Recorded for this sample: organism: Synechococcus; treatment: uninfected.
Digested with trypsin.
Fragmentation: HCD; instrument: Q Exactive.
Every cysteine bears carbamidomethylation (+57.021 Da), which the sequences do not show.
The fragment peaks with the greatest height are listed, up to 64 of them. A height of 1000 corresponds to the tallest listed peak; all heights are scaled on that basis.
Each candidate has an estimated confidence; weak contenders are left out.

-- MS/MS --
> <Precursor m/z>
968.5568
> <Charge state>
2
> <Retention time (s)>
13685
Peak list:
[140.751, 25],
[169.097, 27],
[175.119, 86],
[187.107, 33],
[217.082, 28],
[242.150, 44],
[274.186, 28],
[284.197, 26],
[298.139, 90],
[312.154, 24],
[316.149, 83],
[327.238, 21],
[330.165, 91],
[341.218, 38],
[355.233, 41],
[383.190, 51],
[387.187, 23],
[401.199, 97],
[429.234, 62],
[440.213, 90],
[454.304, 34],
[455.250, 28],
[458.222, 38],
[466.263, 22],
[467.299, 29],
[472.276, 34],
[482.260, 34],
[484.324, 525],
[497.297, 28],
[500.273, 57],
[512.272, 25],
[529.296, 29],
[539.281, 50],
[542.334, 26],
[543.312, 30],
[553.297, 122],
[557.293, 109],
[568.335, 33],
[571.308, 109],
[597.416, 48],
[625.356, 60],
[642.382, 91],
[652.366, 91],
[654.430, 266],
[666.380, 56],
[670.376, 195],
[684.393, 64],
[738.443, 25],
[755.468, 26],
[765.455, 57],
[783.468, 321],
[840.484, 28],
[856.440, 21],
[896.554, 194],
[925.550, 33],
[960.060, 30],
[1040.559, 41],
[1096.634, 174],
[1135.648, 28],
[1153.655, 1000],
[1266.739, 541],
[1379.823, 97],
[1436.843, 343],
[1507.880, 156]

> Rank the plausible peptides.
- VSELAGLLGEAIEGLPLVR (prob. 99%)

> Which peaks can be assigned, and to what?
b2-H2O at 169.097, y1 at 175.119, b2 at 187.107, internal SE at 217.082, internal LAG at 242.150, y2 at 274.186, internal GLL at 284.197, b3-H2O at 298.139, internal SEL-H2O at 312.154, b3 at 316.149, internal SEL at 330.165, internal GLLG at 341.218, internal LAGL at 355.233, internal SELA at 401.199, b4 at 429.234, y4-NH3 at 467.299, a5 at 472.276, b5-H2O at 482.260, y4 at 484.324, b5 at 500.273, a6 at 529.296, b6-H2O at 539.281, b6 at 557.293, y12-NH3^2+ at 625.356, a7 at 642.382, b7-H2O at 652.366, y6 at 654.430, b7 at 670.376, b8-H2O at 765.455, b9 at 840.484, y8 at 896.554, b11 at 1040.559, y10 at 1096.634, b12 at 1153.655, y12 at 1266.739, y13 at 1379.823, y14 at 1436.843, y15 at 1507.880

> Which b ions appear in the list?
b2, b3, b4, b5, b6, b7, b9, b11 and b12.

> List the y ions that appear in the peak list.
y1, y2, y4, y6, y8, y10, y12, y13, y14 and y15.

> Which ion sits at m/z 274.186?
Peak at m/z 274.186, assigned y2: the last 2 residues (VR), charge 1+.

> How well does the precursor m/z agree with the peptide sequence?
The deviation from the calculated m/z of 968.5593 is -2.6 ppm.